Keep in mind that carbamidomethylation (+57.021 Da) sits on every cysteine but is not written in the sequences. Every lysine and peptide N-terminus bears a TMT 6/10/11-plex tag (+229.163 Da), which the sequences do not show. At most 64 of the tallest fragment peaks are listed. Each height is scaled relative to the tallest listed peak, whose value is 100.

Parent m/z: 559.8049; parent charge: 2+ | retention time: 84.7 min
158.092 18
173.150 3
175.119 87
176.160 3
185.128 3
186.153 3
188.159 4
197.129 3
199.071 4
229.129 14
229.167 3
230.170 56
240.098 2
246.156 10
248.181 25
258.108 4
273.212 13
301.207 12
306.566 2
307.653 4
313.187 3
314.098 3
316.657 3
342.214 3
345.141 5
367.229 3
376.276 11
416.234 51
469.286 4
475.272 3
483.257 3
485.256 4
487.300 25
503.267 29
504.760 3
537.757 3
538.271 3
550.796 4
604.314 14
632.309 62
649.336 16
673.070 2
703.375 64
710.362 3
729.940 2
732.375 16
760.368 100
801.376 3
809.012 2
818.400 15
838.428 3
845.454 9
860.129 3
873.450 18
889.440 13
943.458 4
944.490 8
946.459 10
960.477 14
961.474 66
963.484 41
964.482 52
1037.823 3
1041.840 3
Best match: ADSEQLAR
Confidence: 99%
Precursor error: +2.0 ppm
Cleavages seen: 7 of 7
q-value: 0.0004
Source protein: Rho-associated protein kinase 2 (ROCK2, O75116)
Protein positions: 922-929
Taxon: Homo sapiens
Interpreted peaks: b(5) at 760.368, y(1) at 175.119, y(6) at 703.375, b(4) at 632.309, whole tag at 230.170, b(2) at 416.234, b(3) at 503.267, y(4) at 487.300, b(6) at 873.450, y(1)-NH3 at 158.092, a(5) at 732.375, y(7) at 818.400, y(2)-NH3 at 229.129, a(4) at 604.314, a(1) at 273.212, b(1) at 301.207, y(2) at 246.156, a(6) at 845.454, b(7) at 944.490, internal-SEQ at 345.141, b(3)-H2O at 485.256, parent-H2O^2 at 550.796, internal-EQ at 258.108, y(4)-H2O at 469.286, y(7)-NH3 at 801.376, internal-QLA at 313.187, a(3) at 475.272, internal-LA at 185.128, y(3)-NH3 at 342.214, internal-EQ-H2O at 240.098

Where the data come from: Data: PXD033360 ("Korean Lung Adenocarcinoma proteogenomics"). Species: Homo sapiens. The sample: material: lung tissue; clinical group: never-smoker lung adenocarcinoma without EGFR or ALK alteration; extract: tryptic peptides, high-pH reversed-phase fraction, global proteome; fraction: 8. Peptides were produced with trypsin as the protease. The fragmentation method was HCD, and the measurements were made on Q Exactive.